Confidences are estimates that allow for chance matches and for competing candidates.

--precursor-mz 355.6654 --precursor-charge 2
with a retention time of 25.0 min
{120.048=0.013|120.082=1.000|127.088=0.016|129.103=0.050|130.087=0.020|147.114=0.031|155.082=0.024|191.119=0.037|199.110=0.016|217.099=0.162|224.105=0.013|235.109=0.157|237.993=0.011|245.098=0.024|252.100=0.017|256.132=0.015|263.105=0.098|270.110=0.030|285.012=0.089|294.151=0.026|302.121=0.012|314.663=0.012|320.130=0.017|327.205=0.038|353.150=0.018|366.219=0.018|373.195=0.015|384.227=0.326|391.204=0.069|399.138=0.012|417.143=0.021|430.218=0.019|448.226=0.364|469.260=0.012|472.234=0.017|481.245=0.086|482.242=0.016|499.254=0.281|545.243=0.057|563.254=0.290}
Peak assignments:
* 147.114 = y1+
* 294.151 = y2+
* 391.204 = y3+
* 448.226 = y4+
* 563.254 = y5+
* 263.105 = b2+
* 320.130 = b3+
* 129.103 = y1-H2O+
* 130.087 = y1-NH3+
* 327.205 = y3-CH4SO+
* 373.195 = y3-H2O+
* 384.227 = y4-CH4SO+
* 430.218 = y4-H2O+
* 499.254 = y5-CH4SO+
* 545.243 = y5-H2O+
* 235.109 = a2+
* 127.088 = int(GP-CO)
* 155.082 = int(GP)
* 245.098 = int(PM[Oxidation])
* 270.110 = int(DGP)
* 302.121 = int(GPM[Oxidation])
* 120.082 = Imm-F
Rank 1: FDGPM[Oxidation]K [99%]
Modifications: oxidation on M5 | Molecular formula: C31H47N7O10S | Error: +8.1 ppm | Cleavages seen: 5 of 5 | Protein match: Gamma-aminobutyric acid receptor subunit alpha-3 (GABRA3, P34903) | Protein positions: 129-134 | Taxon: Homo sapiens | Order not fixed by the main ion series: none

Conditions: The sample comes from Homo sapiens. Enzymatic digestion was performed using trypsin. Fragmentation = HCD.